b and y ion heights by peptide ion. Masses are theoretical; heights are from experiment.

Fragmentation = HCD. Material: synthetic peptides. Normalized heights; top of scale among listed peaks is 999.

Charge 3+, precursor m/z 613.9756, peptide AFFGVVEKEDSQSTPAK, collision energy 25
[219.113 240] "b2+"
[315.203 60] "y3+"
[366.181 30] "b3+"
[416.250 10] "y4+"
[423.203 40] "b4+"
[503.282 40] "y5+"
[522.271 30] "b5+"
[545.772 40] "y10++"
[610.294 70] "y11++"
[631.341 20] "y6+"
[659.828 310] "y12++"
[709.362 120] "y13++"
[718.373 30] "y7+"
[737.873 589] "y14++"
[811.407 999] "y15++"
[833.400 20] "y8+"
[884.941 30] "y16++"
[962.443 30] "y9+"
[1090.537 20] "y10+"
[1219.580 10] "y11+"

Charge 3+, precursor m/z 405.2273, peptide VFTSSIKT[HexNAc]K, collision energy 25
[147.113 70] "y1+"
[247.144 999] "b2+"
[348.192 110] "b3+"
[433.745 50] "y6++"
[484.269 250] "y7++"
[557.803 170] "y8++"
[579.335 30] "y3+"
[779.451 20] "y5+"
[866.483 60] "y6+"

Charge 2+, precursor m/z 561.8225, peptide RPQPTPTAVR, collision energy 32
[175.119 999] "y1+"
[254.161 80] "b2+"
[272.166 30] "y5++"
[274.187 40] "y2+"
[290.664 20] "b5++"
[345.224 30] "y3+"
[382.220 90] "b3+"
[389.714 50] "b7++"
[425.233 50] "b8++"
[474.767 30] "b9++"
[483.772 100] "y9++"
[543.325 100] "y5+"
[580.320 130] "b5+"
[741.425 400] "y7+"
[778.421 90] "b7+"
[869.484 60] "y8+"
[948.526 539] "b9+"
[966.537 709] "y9+"

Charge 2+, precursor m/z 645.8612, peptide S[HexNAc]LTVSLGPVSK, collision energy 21
[147.113 30] "y1+"
[234.145 120] "y2+"
[404.203 110] "b2+"
[430.266 310] "y4+"
[444.263 410] "y9++"
[487.287 779] "y5+"
[505.250 120] "b3+"
[600.372 220] "y6+"
[687.404 839] "y7+"
[786.472 490] "y8+"
[887.520 999] "y9+"

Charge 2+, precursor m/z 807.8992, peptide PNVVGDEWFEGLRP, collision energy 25
[212.103 577] "b2+"
[272.172 192] "y2+"
[311.171 999] "b3+"
[410.240 500] "b4+"
[442.277 192] "y4+"
[467.261 77] "b5+"
[571.320 115] "y5+"
[582.288 192] "b6+"
[702.351 77] "y12++"
[711.331 115] "b7+"
[718.388 154] "y6+"
[750.367 538] "b13++"
[904.468 192] "y7+"
[1033.510 230] "y8+"
[1148.537 154] "y9+"
[1173.521 77] "b10+"
[1205.559 960] "y10+"
[1304.627 615] "y11+"
[1343.627 38] "b12+"
[1403.695 192] "y12+"
[1517.738 38] "y13+"

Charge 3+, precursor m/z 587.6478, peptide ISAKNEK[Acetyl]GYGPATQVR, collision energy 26
[175.119 50] "y1+"
[201.123 150] "b2+"
[274.187 50] "y2+"
[336.195 749] "y6++"
[364.706 400] "y7++"
[402.246 70] "y3+"
[407.227 70] "b7++"
[435.738 100] "b8++"
[446.238 80] "y8++"
[474.749 20] "y9++"
[514.298 10] "b5+"
[517.269 80] "b9++"
[545.780 160] "b10++"
[559.801 30] "y10++"
[574.331 200] "y5+"
[594.306 20] "b11++"
[643.341 50] "b6+"
[671.383 959] "y6+"
[681.344 10] "y12++"
[728.405 999] "y7+"
[745.392 100] "y13++"
[780.910 480] "y14++"
[813.446 110] "b7+"
[824.426 959] "y15++"
[870.468 310] "b8+"
[891.468 130] "y8+"
[948.490 290] "y9+"
[1033.531 200] "b9+"
[1090.553 200] "b10+"
[1118.595 10] "y10+"

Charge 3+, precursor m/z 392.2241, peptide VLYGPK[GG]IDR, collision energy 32
[175.119 300] "y1+"
[213.160 170] "b2+"
[290.146 180] "y2+"
[323.188 10] "y4++"
[371.714 999] "y5++"
[400.225 360] "y6++"
[403.230 430] "y3+"
[433.245 10] "b4+"
[481.756 110] "y7++"
[645.368 240] "y4+"
[742.421 400] "y5+"
[799.442 559] "y6+"
[962.505 60] "y7+"

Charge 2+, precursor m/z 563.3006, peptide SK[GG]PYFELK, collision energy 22
[147.113 20] "y1+"
[260.197 50] "y2+"
[330.177 400] "b2+"
[389.239 10] "y3+"
[519.785 20] "y7++"
[536.308 20] "y4+"
[796.424 999] "y6+"
[866.404 40] "b6+"
[979.488 20] "b7+"

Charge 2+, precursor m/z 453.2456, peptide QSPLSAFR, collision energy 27
[175.119 50] "y1+"
[216.098 130] "b2+"
[322.187 70] "y2+"
[345.700 659] "y6++"
[389.216 20] "y7++"
[393.224 150] "y3+"
[480.257 549] "y4+"
[593.341 180] "y5+"
[690.393 999] "y6+"
[777.425 50] "y7+"

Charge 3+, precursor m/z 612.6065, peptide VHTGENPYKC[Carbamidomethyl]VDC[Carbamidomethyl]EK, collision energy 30
[147.113 100] "y1+"
[237.135 539] "b2+"
[276.155 10] "y2+"
[338.182 60] "b3+"
[368.175 10] "b7++"
[436.186 130] "y3+"
[469.707 40] "y7++"
[524.246 30] "b5+"
[551.213 110] "y4+"
[599.765 110] "y9++"
[638.289 200] "b6+"
[650.281 70] "y5+"
[656.787 110] "y10++"
[700.817 30] "b12++"
[721.308 10] "y11++"
[749.819 180] "y12++"
[800.343 999] "y13++"
[810.312 290] "y6+"
[868.872 40] "y14++"
[898.405 40] "b8+"
[938.407 190] "y7+"
[1101.470 30] "y8+"
[1198.523 90] "y9+"

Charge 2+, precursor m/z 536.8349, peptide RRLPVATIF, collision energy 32
[166.086 290] "y1+"
[279.170 220] "y2+"
[311.711 90] "b5++"
[313.210 60] "b2+"
[347.230 180] "b6++"
[397.753 999] "b7++"
[426.294 70] "b3+"
[454.295 759] "b8++"
[622.415 20] "b5+"
[647.376 70] "y6+"
[693.452 80] "b6+"
[760.460 100] "y7+"
[794.500 60] "b7+"
[907.584 40] "b8+"
[916.561 30] "y8+"

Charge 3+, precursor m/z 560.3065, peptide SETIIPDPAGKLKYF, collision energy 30
[166.086 60] "y1+"
[217.082 480] "b2+"
[318.130 200] "b3+"
[329.150 110] "y2+"
[431.214 90] "b4+"
[457.245 30] "y3+"
[462.271 699] "y8++"
[519.785 60] "y9++"
[544.298 20] "b5+"
[568.311 999] "y10++"
[570.329 30] "y4+"
[624.853 549] "y11++"
[681.395 30] "y12++"
[731.919 60] "y13++"
[755.445 70] "y6+"
[826.482 40] "y7+"
[923.535 280] "y8+"
[1038.562 30] "y9+"
[1135.615 260] "y10+"
[1248.699 20] "y11+"

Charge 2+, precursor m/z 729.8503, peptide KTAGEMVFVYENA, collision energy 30
[204.098 619] "y2+"
[230.150 20] "b2+"
[301.187 20] "b3+"
[333.140 120] "y3+"
[432.718 110] "b8++"
[482.252 90] "b9++"
[487.251 110] "b5+"
[496.204 120] "y4+"
[563.784 30] "b10++"
[595.272 30] "y5+"
[618.292 150] "b6+"
[717.360 500] "b7+"
[742.341 20] "y6+"
[864.428 659] "b8+"
[963.497 999] "b9+"
[1126.560 230] "b10+"
[1255.603 170] "b11+"